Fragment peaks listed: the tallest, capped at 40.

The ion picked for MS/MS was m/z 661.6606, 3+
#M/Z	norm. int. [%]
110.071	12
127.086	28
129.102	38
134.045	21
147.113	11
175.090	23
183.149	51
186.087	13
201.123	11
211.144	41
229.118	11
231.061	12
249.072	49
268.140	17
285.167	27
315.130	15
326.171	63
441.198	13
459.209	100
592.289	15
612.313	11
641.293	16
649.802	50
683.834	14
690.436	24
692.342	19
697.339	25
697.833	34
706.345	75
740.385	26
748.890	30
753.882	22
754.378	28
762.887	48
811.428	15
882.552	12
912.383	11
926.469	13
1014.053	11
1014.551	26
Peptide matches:
1. QRPETKADQEDLLPLDD: very strong
Formula: C83H135N23O33
Theoretical neutral mass: 1981.9593 Da
Mass error: +0.4 ppm
Matched intensity: 71%
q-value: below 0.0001
Protein: Sulfatase (Amuc_0121, B2ULS2)
Measured neutral mass: 1981.960 Da
Order not shown by the fragments: Q1-R2, P3-T5, K6-D8, Q9-E10, P14-L15
Assigned peaks:
134.05  y1
183.15  internal LP-CO
201.12  internal DL-CO
211.14  internal LP
229.12  internal DL
231.06  y2-H2O
249.07  y2
268.14  b2-NH3
285.17  b2
315.13  internal ADQ
326.17  internal PLD
441.20  y4-H2O
459.21  y4
592.29  b10^2
612.31  b5
641.29  b11-NH3^2
649.80  b11^2
697.34  b12-H2O^2
697.83  b12-NH3^2
706.35  b12^2
753.88  b13-H2O^2
754.38  b13-NH3^2
762.89  b13^2
926.47  b8

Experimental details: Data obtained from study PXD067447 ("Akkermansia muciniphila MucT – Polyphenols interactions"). The specimen is from Akkermansia muciniphila ATCC BAA-835. Experimental condition: strain: MucT (ATCC BAA-835); material: cells; medium: basal medium; treatment: vehicle control; time: 21 h. Proteins were subjected to digestion with trypsin. MS2 spectra: HCD, acquired on Orbitrap Exploris 480.